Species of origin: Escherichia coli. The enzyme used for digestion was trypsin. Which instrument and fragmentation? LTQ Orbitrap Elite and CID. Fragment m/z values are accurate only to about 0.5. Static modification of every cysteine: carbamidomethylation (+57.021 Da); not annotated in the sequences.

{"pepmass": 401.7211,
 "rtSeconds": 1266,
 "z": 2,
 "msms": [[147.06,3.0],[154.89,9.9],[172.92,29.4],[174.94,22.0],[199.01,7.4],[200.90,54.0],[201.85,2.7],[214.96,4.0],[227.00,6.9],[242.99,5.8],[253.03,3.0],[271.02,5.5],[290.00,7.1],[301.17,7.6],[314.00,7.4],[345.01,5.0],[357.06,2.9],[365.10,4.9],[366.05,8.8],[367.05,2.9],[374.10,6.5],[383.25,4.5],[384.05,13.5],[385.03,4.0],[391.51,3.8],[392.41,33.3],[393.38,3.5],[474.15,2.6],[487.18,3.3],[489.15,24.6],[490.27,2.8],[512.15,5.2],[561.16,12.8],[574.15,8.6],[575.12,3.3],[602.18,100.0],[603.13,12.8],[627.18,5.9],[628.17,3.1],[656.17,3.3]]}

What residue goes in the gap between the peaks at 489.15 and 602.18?
The gap is 113.03, which matches leucine or isoleucine (L/I), residue mass 113.08.

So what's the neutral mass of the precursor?
It comes to 801.428 Da, via (m/z − 1.00728) × 2.

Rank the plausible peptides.
AEIDQVK
Assignment confidence: fairly high

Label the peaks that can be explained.
147.06 → y1
172.92 → a2
200.90 → b2
314.00 → b3
366.05 → y6 2+
374.10 → y3
392.41 → p-H2O 2+
489.15 → y4
490.27 → y4 iso1
602.18 → y5
603.13 → y5 iso1
656.17 → b6

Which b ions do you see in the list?
b2, b3 and b6.

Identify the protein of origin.
Glycine dehydrogenase (decarboxylating) (gcvP, Q8XD33), residues 880 to 886.

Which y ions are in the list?
y1, y3, y4, y5 and y6.